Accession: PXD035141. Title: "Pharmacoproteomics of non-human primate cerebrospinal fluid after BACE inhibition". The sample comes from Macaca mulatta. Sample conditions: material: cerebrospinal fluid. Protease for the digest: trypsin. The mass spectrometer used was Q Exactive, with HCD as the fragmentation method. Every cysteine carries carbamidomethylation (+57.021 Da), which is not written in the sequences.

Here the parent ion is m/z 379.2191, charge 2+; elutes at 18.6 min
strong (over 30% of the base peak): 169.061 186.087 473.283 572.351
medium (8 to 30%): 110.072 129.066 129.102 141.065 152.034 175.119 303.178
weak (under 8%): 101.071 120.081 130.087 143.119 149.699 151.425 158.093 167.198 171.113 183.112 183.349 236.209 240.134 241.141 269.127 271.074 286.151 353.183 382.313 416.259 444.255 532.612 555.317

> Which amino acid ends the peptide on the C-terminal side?
R = arginine.

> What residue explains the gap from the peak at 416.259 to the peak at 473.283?
Observed difference: 57.024. Matching residue: glycine (G). Residue mass: 57.021.

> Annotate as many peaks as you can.
- 175.119: y1+ +R
- 303.178: y2+ +Q
- 416.259: y3+ +L
- 473.283: y4+ +G
- 572.351: y5+ +V
- 186.087: b2+ +GQ
- 286.151: y2-NH3+
- 169.061: b2-NH3+
- 158.093: a2+
- 143.119: int(GL-CO)
- 171.113: int(GL)
- 101.071: immonium Q

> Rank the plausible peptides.
GQVGLQR
Match confidence: confident

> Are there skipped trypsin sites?
No missed sites.

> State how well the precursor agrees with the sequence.
Using the theoretical m/z of 379.2194, one obtains an error of -0.8 ppm.